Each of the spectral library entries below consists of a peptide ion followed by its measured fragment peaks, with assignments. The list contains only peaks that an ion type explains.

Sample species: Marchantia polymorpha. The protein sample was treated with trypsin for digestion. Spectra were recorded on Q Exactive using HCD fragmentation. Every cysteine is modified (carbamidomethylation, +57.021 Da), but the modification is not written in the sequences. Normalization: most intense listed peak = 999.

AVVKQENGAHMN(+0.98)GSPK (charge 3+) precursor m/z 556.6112
101.072 (int. 47) = Imm-Q
101.108 (int. 35) = Imm-K
110.072 (int. 291) = Imm-H
129.066 (int. 24) = int. GA
129.103 (int. 999) = y1-H2O
130.087 (int. 39) = y1-NH3
143.118 (int. 664) = a2
147.114 (int. 99) = y1
171.113 (int. 498) = b2
226.156 (int. 702) = y2-H2O
228.171 (int. 178) = int. VK
244.167 (int. 357) = y2
270.183 (int. 33) = b3
331.198 (int. 32) = y3
356.231 (int. 45) = int. VKQ
370.210 (int. 81) = y4-H2O
377.177 (int. 24) = y7-H2O++
386.177 (int. 113) = y7++
388.222 (int. 153) = y4
466.888 (int. 57) = y13+++
467.221 (int. 82) = y13+++ isotope
499.910 (int. 68) = y14+++
500.243 (int. 82) = y14+++ isotope
503.245 (int. 102) = y5
517.774 (int. 56) = b10++
526.334 (int. 38) = b5
550.611 (int. 46) = prec-H2O+++
550.940 (int. 83) = prec-NH3+++
562.739 (int. 38) = y11-H2O++
571.753 (int. 28) = y11++
626.777 (int. 109) = y12-H2O++
627.273 (int. 221) = y12-NH3++
634.293 (int. 121) = y6
635.780 (int. 69) = y12++
640.807 (int. 80) = b12++
691.317 (int. 29) = y13-NH3++
691.818 (int. 34) = y13-NH3++ isotope
699.826 (int. 166) = y13++
700.329 (int. 204) = y13++ isotope
703.831 (int. 71) = b14-H2O++
704.331 (int. 85) = b14-NH3++
740.359 (int. 31) = y14-H2O++
740.854 (int. 41) = y14-NH3++
741.350 (int. 56) = y14-NH3++ isotope
749.365 (int. 142) = y14++
771.341 (int. 122) = y7
798.906 (int. 26) = y15++
826.435 (int. 36) = b8
897.475 (int. 33) = b9
1013.427 (int. 31) = y10
Chance of being right: 99%

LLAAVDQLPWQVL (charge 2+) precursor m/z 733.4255
101.072 (int. 309) = Imm-Q
132.103 (int. 146) = y1
159.093 (int. 203) = Imm-W
199.182 (int. 360) = a2
213.161 (int. 70) = y2-H2O
227.176 (int. 337) = b2
231.173 (int. 402) = y2
242.151 (int. 157) = int. AAV
256.169 (int. 61) = int. LAA
298.212 (int. 224) = b3
341.220 (int. 115) = y3-H2O
355.236 (int. 142) = int. LAAV
357.179 (int. 159) = int. DQL
359.235 (int. 64) = y3
369.252 (int. 180) = b4
412.199 (int. 999) = int. PWQ
468.322 (int. 137) = b5
511.267 (int. 228) = int. PWQV
525.288 (int. 105) = int. QLPW
583.351 (int. 74) = b6
642.363 (int. 229) = y5
693.395 (int. 68) = b7-H2O
711.406 (int. 245) = b7
806.469 (int. 59) = b8-H2O
824.490 (int. 363) = b8
Chance of being right: 99%

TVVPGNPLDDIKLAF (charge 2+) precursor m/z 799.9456
120.081 (int. 271) = Imm-F
155.082 (int. 82) = int. PG
157.134 (int. 59) = int. LA-CO
166.086 (int. 67) = y1
173.129 (int. 486) = a2
183.114 (int. 51) = b2-H2O
183.150 (int. 40) = int. PL-CO
185.129 (int. 67) = int. LA
197.130 (int. 34) = int. VP
201.123 (int. 999) = b2
211.145 (int. 31) = int. PL
229.118 (int. 56) = int. LD
237.124 (int. 60) = y2
254.152 (int. 31) = int. VPG
269.124 (int. 350) = int. PGN
296.200 (int. 29) = int. VVP
300.193 (int. 96) = b3
368.196 (int. 44) = int. VPGN
441.197 (int. 44) = int. PLDD
478.303 (int. 75) = y4
551.286 (int. 34) = b6-NH3
594.284 (int. 80) = int. PGNPLD
641.835 (int. 44) = y12-NH3++
650.351 (int. 346) = y12++
699.884 (int. 44) = y13++
700.382 (int. 55) = y13++ isotope
706.413 (int. 40) = y6
1031.583 (int. 156) = y9
1299.707 (int. 174) = y12
Chance of being right: 99%

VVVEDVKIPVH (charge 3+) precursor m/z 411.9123
102.055 (int. 53) = Imm-E
110.072 (int. 281) = Imm-H
156.077 (int. 860) = y1
171.149 (int. 999) = a2
183.150 (int. 49) = int. IP-CO
197.130 (int. 31) = int. PV
199.145 (int. 300) = b2
201.124 (int. 221) = int. VE-CO
211.145 (int. 41) = int. IP
228.172 (int. 45) = int. VK
229.119 (int. 169) = int. VE
255.146 (int. 60) = y2
297.195 (int. 44) = y5++
344.145 (int. 219) = int. VED
346.728 (int. 104) = y6++
352.198 (int. 503) = y3
404.241 (int. 90) = y7++
438.309 (int. 39) = int. VKIP
443.215 (int. 94) = int. VVED
456.285 (int. 36) = int. DVKI
459.756 (int. 80) = y8-H2O++
465.281 (int. 118) = y4
468.762 (int. 113) = y8++
518.295 (int. 198) = y9++
593.380 (int. 76) = y5
692.444 (int. 56) = y6
807.470 (int. 118) = y7
936.505 (int. 81) = y8
Chance of being right: 99%

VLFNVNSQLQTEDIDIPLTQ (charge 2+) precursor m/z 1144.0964
101.072 (int. 13) = Imm-Q
120.082 (int. 11) = Imm-F
130.050 (int. 29) = y1-NH3
147.077 (int. 102) = y1
183.150 (int. 113) = int. IP-CO
185.166 (int. 11) = a2
211.145 (int. 159) = int. IP
213.161 (int. 19) = b2
214.120 (int. 10) = int. NV
215.139 (int. 20) = int. LT
230.114 (int. 70) = y2-H2O
231.098 (int. 49) = y2-NH3
248.125 (int. 570) = y2
262.119 (int. 15) = int. FN
294.182 (int. 26) = int. PLT-H2O
312.192 (int. 247) = int. PLT
343.199 (int. 23) = y3-H2O
344.146 (int. 18) = int. DID
346.126 (int. 14) = int. TED
361.211 (int. 27) = y3
375.203 (int. 11) = int. LFN
440.251 (int. 157) = y4-H2O
457.241 (int. 11) = b4-NH3
458.262 (int. 999) = y4
474.273 (int. 24) = b4
545.344 (int. 10) = a5
556.314 (int. 11) = b5-NH3
571.356 (int. 31) = y5
573.345 (int. 33) = b5
670.354 (int. 12) = b6-NH3
687.383 (int. 10) = b6
757.390 (int. 13) = b7-NH3
774.408 (int. 12) = b7
884.453 (int. 10) = b8-H2O
885.449 (int. 29) = b8-NH3
902.472 (int. 24) = b8
998.535 (int. 22) = b9-NH3
1015.555 (int. 35) = b9
1126.603 (int. 19) = b10-NH3
Chance of being right: 99%